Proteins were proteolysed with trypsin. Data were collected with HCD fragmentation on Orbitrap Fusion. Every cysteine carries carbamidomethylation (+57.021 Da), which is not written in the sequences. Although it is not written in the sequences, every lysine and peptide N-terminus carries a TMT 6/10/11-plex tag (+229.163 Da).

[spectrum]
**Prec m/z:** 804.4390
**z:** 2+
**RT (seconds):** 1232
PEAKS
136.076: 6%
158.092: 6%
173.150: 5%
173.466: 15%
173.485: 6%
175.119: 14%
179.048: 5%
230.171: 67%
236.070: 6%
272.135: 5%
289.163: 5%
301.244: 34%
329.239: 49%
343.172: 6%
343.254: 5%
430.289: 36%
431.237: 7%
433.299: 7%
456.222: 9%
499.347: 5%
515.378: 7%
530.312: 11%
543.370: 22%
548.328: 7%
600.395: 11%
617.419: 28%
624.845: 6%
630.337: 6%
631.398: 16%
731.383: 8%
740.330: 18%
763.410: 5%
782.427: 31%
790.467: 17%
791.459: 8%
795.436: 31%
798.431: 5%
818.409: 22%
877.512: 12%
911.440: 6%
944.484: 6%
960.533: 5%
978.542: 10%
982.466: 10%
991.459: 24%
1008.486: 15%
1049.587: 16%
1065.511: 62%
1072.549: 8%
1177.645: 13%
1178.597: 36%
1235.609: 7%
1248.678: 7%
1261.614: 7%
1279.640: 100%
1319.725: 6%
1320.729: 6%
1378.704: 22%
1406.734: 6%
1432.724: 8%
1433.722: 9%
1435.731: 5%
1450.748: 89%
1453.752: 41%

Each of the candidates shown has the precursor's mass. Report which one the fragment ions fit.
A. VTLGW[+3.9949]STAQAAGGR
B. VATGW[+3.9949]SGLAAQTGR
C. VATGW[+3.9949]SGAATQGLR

A

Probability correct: 90%
Fragment assignments: 158.092 -> y1-NH3, 175.119 -> y1, 230.171 -> tag ion, 272.135 -> y3-NH3, 289.163 -> y3, 301.244 -> a1, 329.239 -> b1, 343.172 -> y4-NH3, 430.289 -> b2, 431.237 -> y5, 515.378 -> a3, 543.370 -> b3, 600.395 -> b4, 630.337 -> y7, 731.383 -> y8, 790.467 -> b5, 795.436 -> parent-H2O(2+), 818.409 -> y9, 877.512 -> b6, 960.533 -> b7-H2O, 978.542 -> b7, 991.459 -> y10-NH3, 1008.486 -> y10, 1049.587 -> b8, 1065.511 -> y11, 1177.645 -> b9, 1178.597 -> y12, 1248.678 -> b10, 1261.614 -> y13-H2O, 1279.640 -> y13, 1319.725 -> b11, 1320.729 -> b11 M+1